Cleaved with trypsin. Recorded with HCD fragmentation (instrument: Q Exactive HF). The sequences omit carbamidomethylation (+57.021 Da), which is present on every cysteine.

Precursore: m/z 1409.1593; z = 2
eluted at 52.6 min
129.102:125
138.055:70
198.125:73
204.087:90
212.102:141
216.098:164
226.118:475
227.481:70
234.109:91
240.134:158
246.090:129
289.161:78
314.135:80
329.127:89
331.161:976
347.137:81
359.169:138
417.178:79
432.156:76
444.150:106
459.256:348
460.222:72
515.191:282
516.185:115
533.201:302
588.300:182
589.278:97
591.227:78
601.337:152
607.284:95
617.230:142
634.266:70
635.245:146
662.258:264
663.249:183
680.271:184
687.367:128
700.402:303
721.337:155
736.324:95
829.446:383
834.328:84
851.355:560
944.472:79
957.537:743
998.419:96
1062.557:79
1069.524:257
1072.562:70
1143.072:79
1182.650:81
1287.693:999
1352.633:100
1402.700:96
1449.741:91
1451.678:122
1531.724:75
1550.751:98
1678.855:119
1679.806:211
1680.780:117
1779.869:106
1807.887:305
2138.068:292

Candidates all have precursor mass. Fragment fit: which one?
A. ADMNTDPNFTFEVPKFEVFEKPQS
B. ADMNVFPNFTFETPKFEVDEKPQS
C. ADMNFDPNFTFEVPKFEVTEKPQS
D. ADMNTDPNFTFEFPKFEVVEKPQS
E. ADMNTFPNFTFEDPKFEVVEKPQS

Best fit: E
Ion types: b and y; matched: 7 for A, 6 for B, 5 for C, 10 for D and 16 for E.

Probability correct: 0.99
Labelled peaks:
198.125	PQ-CO internal
212.102	PN internal
216.098	y2-H2O
226.118	PQ internal
234.109	y2
246.090	MN internal
314.135	y3-NH3
329.127	MNT-H2O internal
331.161	y3
347.137	MNT internal
359.169	FPN internal
432.156	b4
459.256	y4
460.222	NTFP internal
515.191	b5-H2O
516.185	b5-NH3
533.201	b5
588.300	y5
601.337	PKFEV internal
607.284	PNFTF internal
662.258	b6-H2O
663.249	b6-NH3
680.271	b6
687.367	y6
700.402	PKFEVV internal
1062.557	y9
1069.524	y18++
1143.072	y19++
1287.693	y11
1402.700	y12
1678.855	y14
1779.869	y15
2138.068	y18